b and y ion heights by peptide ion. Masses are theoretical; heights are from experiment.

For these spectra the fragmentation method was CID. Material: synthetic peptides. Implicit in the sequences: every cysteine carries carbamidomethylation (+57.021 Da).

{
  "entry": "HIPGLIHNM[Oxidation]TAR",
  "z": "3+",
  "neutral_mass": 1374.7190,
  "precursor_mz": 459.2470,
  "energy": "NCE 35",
  "ms2": [[174.6051,0.01,"b3(2+)"],[175.1190,0.01,"y1"],[203.1159,0.01,"b4(2+)"],[246.1561,0.01,"y2"],[251.1503,0.15,"b2"],[304.6447,0.01,"y5(2+)"],[316.2000,0.01,"b6(2+)"],[347.2037,0.01,"y3"],[348.2030,0.01,"b3"],[373.1741,0.02,"y6(2+)"],[384.7294,0.02,"b7(2+)"],[405.2245,0.01,"b4"],[429.7162,0.01,"y7(2+)"],[486.2582,0.01,"y8(2+)"],[494.2391,0.01,"y4"],[514.7689,0.01,"y9(2+)"],[515.2686,0.01,"b9(2+)"],[518.3085,0.02,"b5"],[563.2953,1.00,"y10(2+)"],[565.7924,0.01,"b10(2+)"],[601.3110,0.01,"b11(2+)"],[608.2820,0.03,"y5"],[619.8373,0.03,"y11(2+)"],[631.3926,0.01,"b6"],[745.3410,0.02,"y6"],[768.4515,0.01,"b7"],[858.4250,0.01,"y7"],[882.4944,0.01,"b8"],[971.5091,0.01,"y8"],[1028.5305,0.01,"y9"],[1029.5299,0.01,"b9"]]
}

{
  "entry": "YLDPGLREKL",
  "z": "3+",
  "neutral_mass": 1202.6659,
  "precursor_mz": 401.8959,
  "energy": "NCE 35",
  "ms2": [[132.1019,0.12,"y1"],[195.1234,0.01,"y3(2+)"],[260.1969,0.04,"y2"],[273.1739,0.01,"y4(2+)"],[277.1547,0.23,"b2"],[358.2267,0.12,"y6(2+)"],[406.7531,1.00,"y7(2+)"],[464.2665,1.00,"y8(2+)"],[489.2344,0.04,"b4"],[520.8086,0.42,"y9(2+)"],[536.7929,0.22,"b9(2+)"],[545.3406,0.07,"y4"],[546.2559,0.04,"b5"],[658.4246,0.01,"y5"],[659.3399,0.01,"b6"],[715.4461,0.03,"y6"],[812.4988,0.01,"y7"],[815.4410,0.01,"b7"],[944.4836,0.01,"b8"]]
}

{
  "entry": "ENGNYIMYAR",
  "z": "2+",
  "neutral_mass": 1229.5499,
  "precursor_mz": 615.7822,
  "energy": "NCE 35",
  "ms2": [[175.1190,0.01,"y1"],[244.0928,0.02,"b2"],[246.1561,0.15,"y2"],[301.1143,0.01,"b3"],[327.1756,0.01,"y5(2+)"],[408.7073,0.01,"y6(2+)"],[409.2194,0.53,"y3"],[415.1572,0.01,"b4"],[465.7287,0.01,"y7(2+)"],[494.2395,0.01,"y8(2+)"],[540.2599,1.00,"y4"],[551.2609,0.02,"y9(2+)"],[578.2205,0.05,"b5"],[653.3439,0.77,"y5"],[691.3046,0.05,"b6"],[816.4073,0.22,"y6"],[822.3451,0.02,"b7"],[930.4502,0.04,"y7"],[985.4084,0.02,"b8"],[987.4717,0.14,"y8"],[1056.4456,0.01,"b9"],[1101.5146,0.01,"y9"]]
}

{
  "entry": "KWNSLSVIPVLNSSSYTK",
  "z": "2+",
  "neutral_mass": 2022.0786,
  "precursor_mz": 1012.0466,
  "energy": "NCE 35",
  "ms2": [[315.1815,0.01,"b2"],[411.2238,0.02,"y3"],[429.2245,0.01,"b3"],[498.2558,0.02,"y4"],[513.2925,0.01,"b9(2+)"],[516.2565,0.01,"b4"],[548.2877,0.01,"y10(2+)"],[585.2878,0.03,"y5"],[619.3688,0.01,"b11(2+)"],[629.3406,0.05,"b5"],[654.3639,0.04,"y12(2+)"],[672.3199,0.04,"y6"],[676.3903,0.01,"b12(2+)"],[716.3726,0.03,"b6"],[719.9062,0.01,"b13(2+)"],[754.4219,0.01,"y14(2+)"],[763.4223,0.02,"b14(2+)"],[786.3629,0.06,"y7"],[815.4410,0.14,"b7"],[888.4700,0.01,"b16(2+)"],[899.4469,0.09,"y8"],[928.5251,0.54,"b8"],[938.9938,0.05,"b17(2+)"],[947.9991,0.10,"y17(2+)"],[998.5153,0.03,"y9"],[1025.5779,0.01,"b9"],[1095.5681,1.00,"y10"],[1124.6462,0.05,"b10"],[1208.6521,0.30,"y11"],[1237.7303,0.05,"b11"],[1307.7206,0.09,"y12"],[1351.7732,0.02,"b12"],[1394.7526,0.22,"y13"],[1438.8053,0.02,"b13"],[1507.8367,0.05,"y14"],[1525.8373,0.01,"b14"],[1594.8687,0.03,"y15"],[1612.8694,0.01,"b15"],[1708.9116,0.04,"y16"],[1775.9326,0.01,"b16"],[1876.9803,0.01,"b17"],[1894.9908,0.01,"y17"]]
}

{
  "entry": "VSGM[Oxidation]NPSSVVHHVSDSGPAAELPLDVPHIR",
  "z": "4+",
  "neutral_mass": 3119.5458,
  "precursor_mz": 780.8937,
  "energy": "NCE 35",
  "ms2": [[244.1292,0.01,"b3"],[246.1415,0.01,"y6(3+)"],[261.6610,0.02,"y4(2+)"],[288.2030,0.01,"y2"],[311.1952,0.01,"y5(2+)"],[316.1871,0.01,"y8(3+)"],[353.8818,0.01,"y9(3+)"],[368.7086,0.01,"y6(2+)"],[391.1646,0.01,"b4"],[420.5751,0.01,"y11(3+)"],[425.2507,0.05,"y7(2+)"],[425.2619,0.05,"y3"],[444.2541,0.01,"y12(3+)"],[473.7771,0.47,"y8(2+)"],[476.6050,0.01,"y13(3+)"],[478.8980,0.01,"b14(3+)"],[505.2075,0.02,"b5"],[517.2403,0.01,"b15(3+)"],[522.3147,0.34,"y4"],[524.6229,0.01,"y15(3+)"],[530.3191,0.08,"y9(2+)"],[546.2510,0.01,"b16(3+)"],[556.2637,0.01,"b11(2+)"],[565.2581,0.01,"b17(3+)"],[594.8404,0.01,"y10(2+)"],[602.2603,0.03,"b6"],[621.2881,0.20,"b19(3+)"],[621.3831,0.20,"y5"],[624.7932,0.02,"b12(2+)"],[630.3589,0.01,"y11(2+)"],[644.9672,0.16,"b20(3+)"],[665.8775,0.01,"y12(2+)"],[670.6849,0.01,"y19(3+)"],[674.3273,0.07,"b13(2+)"],[687.9813,0.36,"b21(3+)"],[689.2923,0.04,"b7"],[714.4039,0.02,"y13(2+)"],[736.4100,0.20,"y6"],[749.3940,0.38,"y21(3+)"],[758.0269,0.03,"b23(3+)"],[795.7216,0.01,"b24(3+)"],[811.4276,0.02,"y23(3+)"],[818.8729,0.02,"b16(2+)"],[834.0640,0.05,"b25(3+)"],[843.9441,0.03,"y16(2+)"],[847.3835,0.07,"b17(2+)"],[849.4941,0.07,"y7"],[875.3928,0.02,"b9"],[887.4601,0.05,"y17(2+)"],[895.9100,0.01,"b18(2+)"],[910.8035,0.05,"y26(3+)"],[931.4285,0.16,"b19(2+)"],[936.9943,0.02,"y18(2+)"],[945.1240,0.02,"b28(3+)"],[946.5469,0.87,"y8"],[966.9471,0.15,"b20(2+)"],[974.4612,0.03,"b10"],[982.8187,0.03,"b29(3+)"],[1005.5238,0.02,"y19(2+)"],[1007.8331,0.03,"y29(3+)"],[1031.4684,1.00,"b21(2+)"],[1059.6310,0.03,"y9"],[1074.0532,0.02,"y20(2+)"],[1088.0104,0.81,"b22(2+)"],[1111.5200,0.01,"b11"],[1123.5874,0.01,"y21(2+)"],[1136.5367,0.01,"b23(2+)"],[1173.1217,0.01,"y22(2+)"],[1188.6736,0.03,"y10"],[1216.6377,0.01,"y23(2+)"],[1248.5790,0.01,"b12"],[1250.5923,0.11,"b25(2+)"],[1259.7107,0.01,"y11"],[1330.7478,0.01,"y12"],[1347.6473,0.01,"b13"],[1348.6528,0.01,"b27(2+)"],[1434.6794,0.01,"b14"],[1473.7244,0.01,"b29(2+)"],[1549.7064,0.01,"b15"],[1636.7384,0.01,"b16"],[1693.7599,0.01,"b17"]]
}

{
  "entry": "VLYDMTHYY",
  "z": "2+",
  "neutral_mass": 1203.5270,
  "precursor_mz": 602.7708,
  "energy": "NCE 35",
  "ms2": [[182.0812,0.01,"y1"],[213.1598,0.22,"b2"],[345.1445,0.05,"y2"],[376.2231,0.04,"b3"],[415.1629,0.01,"y6(2+)"],[430.7022,0.01,"b7(2+)"],[482.2034,0.07,"y3"],[491.2500,0.05,"b4"],[496.6945,0.15,"y7(2+)"],[512.2338,0.02,"b8(2+)"],[553.2366,0.03,"y8(2+)"],[583.2511,0.10,"y4"],[622.2905,0.03,"b5"],[714.2916,0.09,"y5"],[723.3382,0.02,"b6"],[829.3185,0.21,"y6"],[860.3971,0.06,"b7"],[992.3818,1.00,"y7"],[1023.4604,0.09,"b8"],[1105.4659,0.04,"y8"]]
}

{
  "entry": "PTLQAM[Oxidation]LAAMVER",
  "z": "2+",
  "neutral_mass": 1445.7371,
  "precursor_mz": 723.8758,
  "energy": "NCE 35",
  "ms2": [[304.1616,0.13,"y2"],[312.1918,0.05,"b3"],[395.2180,0.02,"y7(2+)"],[403.2299,0.20,"y3"],[440.2504,0.19,"b4"],[468.7357,0.01,"y8(2+)"],[504.2543,0.02,"y9(2+)"],[511.2875,0.12,"b5"],[534.2704,0.42,"y4"],[568.2836,0.04,"y10(2+)"],[605.3076,0.68,"y5"],[624.8256,0.38,"y11(2+)"],[658.3229,0.10,"b6"],[675.3494,0.06,"y12(2+)"],[676.3447,0.61,"y6"],[771.4069,0.12,"b7"],[789.4287,0.52,"y7"],[842.4440,0.17,"b8"],[913.4811,0.15,"b9"],[936.4641,0.51,"y8"],[1007.5012,1.00,"y9"],[1044.5216,0.11,"b10"],[1135.5598,0.48,"y10"],[1143.5901,0.09,"b11"],[1248.6439,0.17,"y11"],[1272.6327,0.06,"b12"],[1349.6915,0.03,"y12"]]
}

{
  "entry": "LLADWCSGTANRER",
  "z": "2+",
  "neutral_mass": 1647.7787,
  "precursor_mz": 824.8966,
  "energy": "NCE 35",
  "ms2": [[298.2125,0.01,"b3"],[304.1616,0.01,"y2"],[402.2096,0.01,"y7(2+)"],[413.2395,0.01,"b4"],[445.7256,0.01,"y8(2+)"],[460.2627,0.01,"y3"],[525.7409,0.02,"y9(2+)"],[574.3056,0.01,"y4"],[599.3188,0.01,"b5"],[618.7806,1.00,"y10(2+)"],[645.3427,0.01,"y5"],[673.3195,0.01,"b12(2+)"],[676.2940,0.03,"y11(2+)"],[711.8126,0.03,"y12(2+)"],[746.3904,0.01,"y6"],[759.3494,0.01,"b6"],[768.3546,0.01,"y13(2+)"],[803.4119,0.07,"y7"],[846.3815,0.01,"b7"],[890.4438,0.02,"y8"],[903.4029,0.01,"b8"],[1004.4506,0.01,"b9"],[1050.4745,0.01,"y9"],[1075.4877,0.01,"b10"],[1189.5306,0.01,"b11"],[1236.5538,0.01,"y10"],[1345.6317,0.01,"b12"],[1351.5808,0.01,"y11"],[1422.6179,0.01,"y12"],[1474.6743,0.05,"b13"]]
}

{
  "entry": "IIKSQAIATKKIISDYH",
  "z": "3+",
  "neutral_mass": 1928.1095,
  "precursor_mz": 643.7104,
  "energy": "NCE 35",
  "ms2": [[217.5871,0.01,"y3(2+)"],[227.1754,0.04,"b2"],[261.1032,0.01,"y4(2+)"],[317.6452,0.01,"y5(2+)"],[319.1401,0.23,"y2"],[321.2027,0.01,"b6(2+)"],[355.2704,0.01,"b3"],[374.1872,0.01,"y6(2+)"],[413.2633,0.01,"b8(2+)"],[434.1670,0.02,"y3"],[438.2347,0.03,"y7(2+)"],[442.3024,0.02,"b4"],[521.1990,0.14,"y4"],[570.3610,0.04,"b5"],[588.3246,0.02,"y10(2+)"],[591.8821,0.15,"b11(2+)"],[634.2831,0.19,"y5"],[648.4241,0.01,"b12(2+)"],[680.3852,0.06,"y12(2+)"],[704.9661,0.10,"b13(2+)"],[744.4145,0.07,"y13(2+)"],[747.3672,0.10,"y6"],[748.4822,0.07,"b14(2+)"],[754.4822,0.04,"b7"],[787.9305,0.56,"y14(2+)"],[805.9956,1.00,"b15(2+)"],[825.5193,0.04,"b8"],[851.9780,0.88,"y15(2+)"],[875.4622,0.07,"y7"],[887.5273,0.37,"b16(2+)"],[908.5200,0.06,"y16(2+)"],[926.5670,0.03,"b9"],[1003.5571,0.02,"y8"],[1054.6619,0.04,"b10"],[1104.6047,0.01,"y9"],[1175.6418,0.01,"y10"],[1182.7568,0.01,"b11"],[1288.7260,0.01,"y11"],[1295.8409,0.01,"b12"],[1359.7631,0.01,"y12"]]
}

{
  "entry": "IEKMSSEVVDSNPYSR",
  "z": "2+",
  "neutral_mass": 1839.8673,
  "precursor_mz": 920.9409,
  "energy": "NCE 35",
  "ms2": [[262.1510,0.01,"y2"],[371.2289,0.09,"b3"],[425.2143,0.03,"y3"],[469.2223,0.02,"y8(2+)"],[502.2601,0.15,"b9(2+)"],[502.2694,0.15,"b4"],[518.7565,0.01,"y9(2+)"],[522.2671,0.41,"y4"],[583.2778,0.01,"y10(2+)"],[589.3014,0.11,"b5"],[603.2896,0.01,"b11(2+)"],[626.7938,0.04,"y11(2+)"],[636.3100,0.17,"y5"],[660.3110,0.03,"b12(2+)"],[670.3099,0.01,"y12(2+)"],[676.3334,0.11,"b6"],[723.3420,0.84,"y6"],[790.3691,0.05,"b14(2+)"],[799.8776,1.00,"y14(2+)"],[805.3760,0.13,"b7"],[833.8851,0.02,"b15(2+)"],[838.3690,0.69,"y7"],[864.3989,0.12,"y15(2+)"],[904.4445,0.88,"b8"],[937.4374,0.54,"y8"],[1003.5129,0.30,"b9"],[1036.5059,0.39,"y9"],[1118.5398,0.43,"b10"],[1165.5483,0.20,"y10"],[1205.5718,0.07,"b11"],[1252.5804,0.30,"y11"],[1319.6147,0.18,"b12"],[1339.6124,0.45,"y12"],[1416.6675,0.01,"b13"],[1470.6530,0.29,"y13"],[1579.7308,0.02,"b14"],[1598.7479,0.01,"y14"],[1666.7629,0.09,"b15"]]
}

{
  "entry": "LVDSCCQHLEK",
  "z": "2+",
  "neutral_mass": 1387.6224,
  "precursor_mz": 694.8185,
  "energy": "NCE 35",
  "ms2": [[213.1598,0.04,"b2"],[276.1554,0.07,"y2"],[328.1867,0.05,"b3"],[389.2395,0.12,"y3"],[407.6974,0.01,"y6(2+)"],[415.2187,0.02,"b4"],[487.7128,0.03,"y7(2+)"],[500.7024,0.01,"b8(2+)"],[526.2984,0.15,"y4"],[531.2288,0.40,"y8(2+)"],[557.2444,0.02,"b9(2+)"],[575.2494,0.02,"b5"],[588.7422,1.00,"y9(2+)"],[621.7657,0.02,"b10(2+)"],[638.2764,0.20,"y10(2+)"],[654.3569,0.09,"y5"],[735.2800,0.01,"b6"],[814.3876,0.19,"y6"],[863.3386,0.04,"b7"],[974.4183,0.12,"y7"],[1000.3975,0.14,"b8"],[1061.4503,0.23,"y8"],[1113.4816,0.21,"b9"],[1176.4772,0.45,"y9"],[1242.5242,0.18,"b10"],[1275.5457,0.01,"y10"]]
}